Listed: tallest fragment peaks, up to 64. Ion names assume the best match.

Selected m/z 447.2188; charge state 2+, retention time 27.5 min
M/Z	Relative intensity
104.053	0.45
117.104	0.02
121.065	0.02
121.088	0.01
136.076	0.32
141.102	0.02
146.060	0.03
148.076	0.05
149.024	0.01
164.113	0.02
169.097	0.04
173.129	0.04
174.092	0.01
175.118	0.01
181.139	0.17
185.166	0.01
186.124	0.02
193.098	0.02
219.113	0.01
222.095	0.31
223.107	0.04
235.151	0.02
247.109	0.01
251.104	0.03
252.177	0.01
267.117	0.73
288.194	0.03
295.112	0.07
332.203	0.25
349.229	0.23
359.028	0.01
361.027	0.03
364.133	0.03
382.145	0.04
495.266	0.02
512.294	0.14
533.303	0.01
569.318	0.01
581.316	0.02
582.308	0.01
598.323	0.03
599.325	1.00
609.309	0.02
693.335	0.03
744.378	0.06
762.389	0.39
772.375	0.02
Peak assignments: 181.139 y1, 252.177 y2, 349.229 y3, 512.294 y4, 599.325 y5, 762.389 y6, 295.112 b2, 382.145 b3, 164.113 y1-NH3, 235.151 y2-NH3, 332.203 y3-NH3, 495.266 y4-NH3, 581.316 y5-H2O, 744.378 y6-H2O, 364.133 b3-H2O, 267.117 a2, 141.102 internal-PA-CO, 169.097 internal-PA, 223.107 internal-YS-CO, 251.104 internal-YS, 104.053 Imm-M, 136.076 Imm-Y
Leading candidate: MYSYPAR[+6.0201] (prob. 0.99)
Calculated mass: 892.4209 Da
Mass error: +2.5 ppm
Matched intensity: 83%
Cleavages seen: 6 of 6
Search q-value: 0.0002
From protein: Heterogeneous nuclear ribonucleoproteins C1/C2 (HNRNPC, P07910)
Residues: 136-142
Taxon: Homo sapiens
Measured neutral mass: 892.423 Da
Order not fixed by the main ion series: none

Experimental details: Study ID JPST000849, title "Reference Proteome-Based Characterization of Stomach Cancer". Sample species: Homo sapiens. Recorded for this sample: strain: MKN-74; material: cells; health: stomach cancer; fraction: fraction 7. Digestion protease: trypsin. Acquisition details: instrument Q Exactive, fragmentation HCD.